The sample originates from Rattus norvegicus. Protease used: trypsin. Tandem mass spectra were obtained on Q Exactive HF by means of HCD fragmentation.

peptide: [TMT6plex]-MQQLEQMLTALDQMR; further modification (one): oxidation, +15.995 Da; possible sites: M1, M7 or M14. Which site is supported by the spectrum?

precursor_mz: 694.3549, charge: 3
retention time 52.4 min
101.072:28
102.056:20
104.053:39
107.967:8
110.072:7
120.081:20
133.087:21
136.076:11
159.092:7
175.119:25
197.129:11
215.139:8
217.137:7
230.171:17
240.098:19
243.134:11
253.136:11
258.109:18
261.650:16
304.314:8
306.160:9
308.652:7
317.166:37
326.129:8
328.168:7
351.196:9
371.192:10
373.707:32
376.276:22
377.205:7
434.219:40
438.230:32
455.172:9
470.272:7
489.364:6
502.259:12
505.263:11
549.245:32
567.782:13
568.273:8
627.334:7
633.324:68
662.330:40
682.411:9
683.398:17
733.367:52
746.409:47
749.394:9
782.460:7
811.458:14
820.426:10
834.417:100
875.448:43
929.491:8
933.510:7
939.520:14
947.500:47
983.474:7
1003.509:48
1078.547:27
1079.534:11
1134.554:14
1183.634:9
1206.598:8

The evidence from b3 at 633.324, b4 at 746.409 and b6 at 1003.509 fits M1 and not M7. The observation of b3 at 633.324, y6 at 733.367 and y7 at 834.417 is consistent with M1 and inconsistent with M14. With the modification at M1, the peptide reads [TMT6plex]-M[Oxidation]QQLEQMLTALDQMR.

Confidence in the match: 99%
Peak labels:
y1	175.12
y2	306.16
y3	434.22
y4	549.25
y5	662.33
y6	733.37
y7	834.42
y8	947.50
y9	1078.55
y10	1206.60
b1	377.21
b2	505.26
b3	633.32
b4	746.41
b5	875.45
b6	1003.51
b7	1134.55
y8-H2O	929.49
b4-CH4SO	682.41
b5-CH4SO	811.46
b8-CH4SO	1183.63
internal LT-H2O	197.13
internal LT	215.14
internal EQ-H2O	240.10
internal LE	243.13
internal EQ	258.11
internal QLE	371.19
imm. Q	101.07
imm. E	102.06
imm. M	104.05
cleaved tag	230.17